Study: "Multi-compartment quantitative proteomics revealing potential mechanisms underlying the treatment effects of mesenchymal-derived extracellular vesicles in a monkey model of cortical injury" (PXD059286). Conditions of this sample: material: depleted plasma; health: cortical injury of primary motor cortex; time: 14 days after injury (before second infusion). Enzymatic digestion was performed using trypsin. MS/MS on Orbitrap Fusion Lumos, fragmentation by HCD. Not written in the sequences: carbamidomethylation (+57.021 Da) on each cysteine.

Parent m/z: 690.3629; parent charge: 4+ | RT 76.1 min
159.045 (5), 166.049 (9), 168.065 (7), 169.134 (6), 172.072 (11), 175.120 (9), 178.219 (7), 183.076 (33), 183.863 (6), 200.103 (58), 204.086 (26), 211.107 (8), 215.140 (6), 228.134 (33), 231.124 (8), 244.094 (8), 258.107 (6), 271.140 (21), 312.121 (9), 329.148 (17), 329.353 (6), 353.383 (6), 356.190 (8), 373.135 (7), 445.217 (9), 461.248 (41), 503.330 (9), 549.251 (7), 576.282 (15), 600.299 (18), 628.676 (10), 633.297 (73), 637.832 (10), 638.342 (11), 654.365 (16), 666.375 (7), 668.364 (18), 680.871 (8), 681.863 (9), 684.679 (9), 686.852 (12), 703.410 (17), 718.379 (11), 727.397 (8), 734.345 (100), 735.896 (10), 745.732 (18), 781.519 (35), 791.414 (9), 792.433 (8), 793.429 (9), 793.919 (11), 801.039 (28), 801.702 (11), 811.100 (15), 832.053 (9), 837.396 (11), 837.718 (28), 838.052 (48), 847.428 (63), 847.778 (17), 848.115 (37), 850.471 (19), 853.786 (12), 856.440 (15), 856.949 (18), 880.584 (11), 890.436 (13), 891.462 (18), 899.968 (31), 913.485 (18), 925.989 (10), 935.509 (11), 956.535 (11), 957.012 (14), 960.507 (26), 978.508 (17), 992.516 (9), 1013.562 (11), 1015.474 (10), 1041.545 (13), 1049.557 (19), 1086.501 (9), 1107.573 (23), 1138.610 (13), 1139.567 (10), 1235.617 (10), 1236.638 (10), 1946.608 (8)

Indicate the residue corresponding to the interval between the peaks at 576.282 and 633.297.
A residue mass of 57.021, that of glycine (G), matches the observed gap of 57.015.

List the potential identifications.
AQEPVHLDSPAIKHQFLLTGDTQGR (prob. 0.99)

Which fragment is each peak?
175.120: y1, 183.076: b2-NH3, 200.103: b2, 231.124: y4^2, 312.121: b3-NH3, 329.148: b3, 461.248: y4, 576.282: y5, 633.297: y6, 686.852: y12^2, 734.345: y7, 847.428: y8, 853.786: y23^3, 890.436: b8, 891.462: b16-NH3^2, 899.968: b16^2, 925.989: y17-H2O^2, 960.507: y9, 992.516: y18^2, 1107.573: y10

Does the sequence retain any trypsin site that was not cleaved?
1, namely after K13.

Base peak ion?
At m/z 734.345 the ion is y7, which denotes the last 7 residues (TGDTQGR), charge 1+.